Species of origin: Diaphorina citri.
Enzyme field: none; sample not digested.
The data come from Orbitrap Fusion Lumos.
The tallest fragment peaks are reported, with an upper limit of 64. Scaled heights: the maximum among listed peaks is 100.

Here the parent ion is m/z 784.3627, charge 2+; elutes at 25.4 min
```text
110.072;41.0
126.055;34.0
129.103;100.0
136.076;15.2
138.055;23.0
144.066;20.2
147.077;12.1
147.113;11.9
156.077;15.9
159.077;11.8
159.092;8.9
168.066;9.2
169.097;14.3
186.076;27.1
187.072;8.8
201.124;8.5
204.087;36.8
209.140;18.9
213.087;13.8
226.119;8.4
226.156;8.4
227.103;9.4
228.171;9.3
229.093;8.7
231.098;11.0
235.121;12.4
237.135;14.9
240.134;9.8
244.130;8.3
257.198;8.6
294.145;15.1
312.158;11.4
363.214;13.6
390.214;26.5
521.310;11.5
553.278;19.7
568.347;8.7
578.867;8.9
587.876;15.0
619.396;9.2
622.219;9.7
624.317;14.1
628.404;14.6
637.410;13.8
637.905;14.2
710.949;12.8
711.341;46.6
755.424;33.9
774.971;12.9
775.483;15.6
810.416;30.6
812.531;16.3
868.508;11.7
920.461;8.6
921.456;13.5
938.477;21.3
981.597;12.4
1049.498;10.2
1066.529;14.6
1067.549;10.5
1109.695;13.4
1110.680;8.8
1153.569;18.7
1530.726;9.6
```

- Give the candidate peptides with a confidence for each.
  GENNSQQVSAYGWK
Match confidence: 99%
Close rivals: n/a

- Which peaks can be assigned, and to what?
  y(1)-H2O (129.103); immonium Y (136.076); y(1) (147.113); a(2) (159.077); immonium W (159.092); b(2) (187.072); y(3) (390.214); y(4) (553.278); y(5) (624.317); y(6) (711.341); y(7) (810.416); y(8)-H2O (920.461); y(8)-NH3 (921.456); y(8) (938.477); y(9)-NH3 (1049.498); y(9) (1066.529); y(10) (1153.569)

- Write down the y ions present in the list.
  y1, y3, y4, y5, y6, y7, y8, y9 and y10.

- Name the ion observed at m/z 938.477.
  The ion observed at m/z 938.477 is y(8). It represents the last 8 residues (QVSAYGWK), charge 1+.